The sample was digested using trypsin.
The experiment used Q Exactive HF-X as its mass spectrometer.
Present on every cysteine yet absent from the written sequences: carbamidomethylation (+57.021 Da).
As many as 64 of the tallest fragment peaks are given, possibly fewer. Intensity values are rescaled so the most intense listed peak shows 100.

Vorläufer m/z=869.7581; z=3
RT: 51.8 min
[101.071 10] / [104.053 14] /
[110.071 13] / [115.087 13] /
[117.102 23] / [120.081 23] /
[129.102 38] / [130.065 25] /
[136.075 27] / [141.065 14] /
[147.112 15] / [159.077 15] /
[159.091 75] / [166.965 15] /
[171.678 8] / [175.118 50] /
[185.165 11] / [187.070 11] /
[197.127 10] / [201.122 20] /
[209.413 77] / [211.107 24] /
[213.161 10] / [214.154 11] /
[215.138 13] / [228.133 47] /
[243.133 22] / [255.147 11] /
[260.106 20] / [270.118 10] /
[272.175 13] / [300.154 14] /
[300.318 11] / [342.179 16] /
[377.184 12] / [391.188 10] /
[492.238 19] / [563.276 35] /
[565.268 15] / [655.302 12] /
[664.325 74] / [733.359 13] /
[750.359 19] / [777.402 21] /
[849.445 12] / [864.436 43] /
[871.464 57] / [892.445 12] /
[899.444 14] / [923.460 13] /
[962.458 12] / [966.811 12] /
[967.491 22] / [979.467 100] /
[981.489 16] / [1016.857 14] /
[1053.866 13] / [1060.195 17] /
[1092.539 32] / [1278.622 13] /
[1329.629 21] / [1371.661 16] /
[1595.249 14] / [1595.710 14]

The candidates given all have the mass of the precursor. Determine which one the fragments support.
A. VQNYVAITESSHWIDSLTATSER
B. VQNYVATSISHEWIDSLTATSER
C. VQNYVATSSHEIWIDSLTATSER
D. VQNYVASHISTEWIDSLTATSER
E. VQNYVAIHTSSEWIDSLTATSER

VQNYVASHISTEWIDSLTATSER (D). Matching the b and y ions to the spectrum gives 13 for A, 13 for B, 13 for C, 15 for D and 13 for E.

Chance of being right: 99%
Fragment matches: y1 = 175.118; y3 = 391.188; y4 = 492.238; y5 = 563.276; y6 = 664.325; y7 = 777.402; y8 = 864.436; y9 = 979.467; y10 = 1092.539; y11 = 1278.622; y16++ = 923.460; b2 = 228.133; b3 = 342.179; b8 = 899.444; b12 = 1329.629; y9-NH3 = 962.458; b2-NH3 = 211.107; internal AS-H2O = 141.065; internal AS = 159.077; internal LT-H2O = 197.127; internal IS = 201.122; internal LT = 215.138; Imm-Q = 101.071; Imm-H = 110.071; Imm-Y = 136.075; Imm-W = 159.091